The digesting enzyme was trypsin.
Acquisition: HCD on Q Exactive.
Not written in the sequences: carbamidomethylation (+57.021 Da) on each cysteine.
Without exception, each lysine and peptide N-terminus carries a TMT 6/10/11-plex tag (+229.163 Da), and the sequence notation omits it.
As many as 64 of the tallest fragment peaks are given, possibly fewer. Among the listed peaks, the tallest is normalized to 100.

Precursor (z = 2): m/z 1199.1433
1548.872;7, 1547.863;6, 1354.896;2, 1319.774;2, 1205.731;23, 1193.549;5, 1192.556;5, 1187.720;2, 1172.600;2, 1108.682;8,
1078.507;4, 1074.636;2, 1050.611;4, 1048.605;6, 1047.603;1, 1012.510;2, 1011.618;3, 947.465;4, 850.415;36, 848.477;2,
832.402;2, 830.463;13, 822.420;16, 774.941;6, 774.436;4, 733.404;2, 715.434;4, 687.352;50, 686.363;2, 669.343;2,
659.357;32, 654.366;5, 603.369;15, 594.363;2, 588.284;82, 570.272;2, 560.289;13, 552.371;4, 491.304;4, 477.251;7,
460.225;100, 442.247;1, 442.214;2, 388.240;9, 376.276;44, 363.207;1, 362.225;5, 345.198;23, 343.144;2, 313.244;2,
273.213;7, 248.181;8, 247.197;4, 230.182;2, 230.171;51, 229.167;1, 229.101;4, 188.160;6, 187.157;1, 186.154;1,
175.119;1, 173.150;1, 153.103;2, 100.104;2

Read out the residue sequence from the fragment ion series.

The precursor at m/z 1199.1433 with charge 2+ has a neutral mass of 2396.272 Da.

With water plus a proton (19.018) as the starting point, the y ladder from the C-terminus reads:
y1 376.276: +357.258 = K(+229.16)
y2 491.304: +115.028 = D
y3 654.366: +163.062 = Y
y4 1011.618: +357.252 = K(+229.16)
y5 1108.682: +97.064 = P
y6 1205.731: +97.049 = P
y7 1319.774: +114.043 = N
y9 1547.863: +228.089 = maybe M + P, or N + N; order not shown
Subtract the last y ion from the whole peptide (MH+): 849.42 = an unresolved gap

b series, N-terminal residue first, counted from a proton (1.007):
b1 345.198: +344.191 = D with the terminal +229.16
b2 460.225: +115.027 = D
b3 588.284: +128.059 = Q
b4 687.352: +99.068 = V
b5 850.415: +163.063 = Y
b6 947.465: +97.050 = P
b7 1078.507: +131.042 = M
b8 1192.556: +114.049 = N

It matches DDQVYPMNPPKYDK, which is 2396.265 Da by calculation.

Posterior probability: 0.99
Fragment annotation:
ion	m/z
internal-PM	229.101
whole tag	230.171
internal-PMN	343.144
b1	345.198
y1	376.276
b2-H2O	442.214
b2	460.225
y2	491.304
internal-PPK	552.371
a3	560.289
b3-H2O	570.272
b3	588.284
y3	654.366
a4	659.357
b4-H2O	669.343
b4	687.352
internal-PPKY	715.434
internal-PKYD	733.404
y9 2+	774.436
y9 2+ isotope	774.941
a5	822.420
internal-PPKYD	830.463
b5-H2O	832.402
b5	850.415
b6	947.465
y4	1011.618
b7	1078.507
y5	1108.682
y6-H2O	1187.720
b8	1192.556
b8 isotope	1193.549
y6	1205.731
y7	1319.774
y9	1547.863
y9 isotope	1548.872